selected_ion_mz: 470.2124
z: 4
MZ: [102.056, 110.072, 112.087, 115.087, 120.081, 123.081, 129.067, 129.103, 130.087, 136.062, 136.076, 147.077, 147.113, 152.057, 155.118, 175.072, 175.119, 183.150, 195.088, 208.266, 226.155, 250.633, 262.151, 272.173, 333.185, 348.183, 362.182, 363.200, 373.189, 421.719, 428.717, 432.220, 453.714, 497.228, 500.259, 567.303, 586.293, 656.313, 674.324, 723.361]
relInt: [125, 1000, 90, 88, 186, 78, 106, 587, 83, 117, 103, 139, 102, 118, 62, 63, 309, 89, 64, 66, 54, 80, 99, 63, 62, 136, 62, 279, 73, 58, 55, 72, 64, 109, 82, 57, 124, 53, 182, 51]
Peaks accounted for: 175.119 (y1), 262.151 (y2), 363.200 (y3), 500.259 (y4), 250.633 (y4²⁺), 674.324 (y6), 175.072 (b2), 432.220 (b4), 586.293 (b6), 723.361 (b7), 362.182 (b7²⁺), 656.313 (y6-H2O), 428.717 (y8-H3PO4²⁺), 453.714 (b9-H2O²⁺), 497.228 (b10-H3PO4²⁺), 147.077 (a2), 195.088 (internal GH), 110.072 (H immonium), 112.087 (R-NH3 immonium)
Proposed sequence: SSTRPGHSNS[+79.9663]ISSHTSR
ID confidence: about even, 50%
Competing matches: SSTRPGHS[+79.9663]NSISSHTSR, about even, 45%
Too few site-determining ions to place the modification firmly.
Source protein: Microtubule associated protein (NCU06277, Q7SB64) | Taxon: Neurospora crassa | Precursor neutral mass: 1876.820 Da

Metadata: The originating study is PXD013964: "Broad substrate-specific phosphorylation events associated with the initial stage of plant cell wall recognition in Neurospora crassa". Source organism: Neurospora crassa. Sample conditions: strain: FGSC 2489; genotype: wild type; medium: Vogel's salts, pre-grown on 2% sucrose; treatment: cellobiose; dose: 0.5%; time: 2 minute; extract: IMAC phosphopeptide enrichment. Proteins were digested with trypsin. Instrument | Q Exactive.